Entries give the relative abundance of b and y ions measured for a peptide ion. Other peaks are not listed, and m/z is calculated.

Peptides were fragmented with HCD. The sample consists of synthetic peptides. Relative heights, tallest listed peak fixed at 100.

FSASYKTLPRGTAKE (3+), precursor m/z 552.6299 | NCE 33
148.0604 96 y1
235.1077 46 b2
276.1554 14 y2
306.1448 6 b3
347.1925 2 y3
379.7114 7 y7(2+)
393.1768 12 b4
436.2534 5 y8(2+)
486.7773 15 y9(2+)
498.2635 6 b9(2+)
505.2617 4 y5
550.8248 51 y10(2+)
556.2402 4 b5
576.3140 4 b10(2+)
632.3564 31 y11(2+)
655.3486 9 b12(2+)
661.3628 2 y6
675.8724 41 y12(2+)
684.3351 2 b6
690.8671 35 b13(2+)
711.3910 58 y13(2+)
754.9070 100 y14(2+)
754.9146 100 b14(2+)
758.4155 36 y7
785.3828 5 b7
871.4996 13 y8
898.4669 2 b8
972.5472 37 y9
1100.6422 10 y10
1263.7056 1 y11

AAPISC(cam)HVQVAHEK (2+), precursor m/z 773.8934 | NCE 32
143.0815 3 b2
147.1128 2 y1
240.1343 12 b3
276.1554 7 y2
353.2183 1 b4
413.2143 13 y3
440.2504 2 b5
474.2565 3 y8(2+)
484.2514 10 y4
554.2719 3 y9(2+)
583.3198 7 y5
597.7878 19 y10(2+)
636.3193 3 b12(2+)
654.3299 5 y11(2+)
700.8406 4 b13(2+)
702.8563 100 y12(2+)
711.3784 8 y6
737.3399 3 b7
738.3748 9 y13(2+)
810.4468 8 y7
836.4083 5 b8
947.5057 12 y8
964.4669 4 b9
1063.5353 6 b10
1107.5364 9 y9
1134.5724 6 b11
1194.5684 26 y10
1271.6313 3 b12
1307.6525 5 y11
1404.7052 6 y12

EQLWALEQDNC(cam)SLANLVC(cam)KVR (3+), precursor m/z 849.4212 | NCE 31
175.1190 30 y1
258.1085 81 b2
274.1874 15 y2
371.1925 41 b3
402.2823 7 y3
557.2719 15 b4
562.3130 31 y4
628.3090 13 b5
661.3814 26 y5
717.3712 25 y12(2+)
774.4655 8 y6
774.8847 23 y13(2+)
838.9140 45 y14(2+)
888.5084 25 y7
903.4353 49 y15(2+)
959.5455 38 y8
959.9773 72 y16(2+)
995.4958 100 y17(2+)
1072.6295 18 y9
1088.5355 45 y18(2+)
1145.0775 30 y19(2+)
1159.6616 13 y10
1433.7351 7 y12